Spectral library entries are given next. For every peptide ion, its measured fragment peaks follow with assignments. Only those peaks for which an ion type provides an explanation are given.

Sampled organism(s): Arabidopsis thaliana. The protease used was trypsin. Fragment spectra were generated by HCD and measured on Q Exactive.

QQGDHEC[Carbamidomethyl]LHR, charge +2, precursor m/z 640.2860
101.071|4(a1) 110.072|49(imm(H)) 175.119|45(y1) 223.155|3(internal LH-28) 239.115|16(b2-18) 240.098|7(b2-17)
249.099|5(internal HE-18) 251.151|6(internal LH) 267.109|41(internal HE) 312.178|15(y2) 411.163|17(b4-18) 425.264|8(y3)
426.201|25(y6^2+) 512.224|11(y8^2+) 549.206|12(b5-17) 567.251|7(y9-18^2+) 567.745|9(y9-17^2+) 585.294|29(y4)
631.280|48(p-18^2+) 631.774|100(p-17^2+) 677.271|3(b6-18) 678.252|8(b6-17) 696.328|4(y5-18) 714.337|26(y5)
838.285|6(b7-17) 851.397|31(y6) 966.423|4(y7) 1023.447|19(y8) 1088.429|3(b9-17)
Conf.: 0.99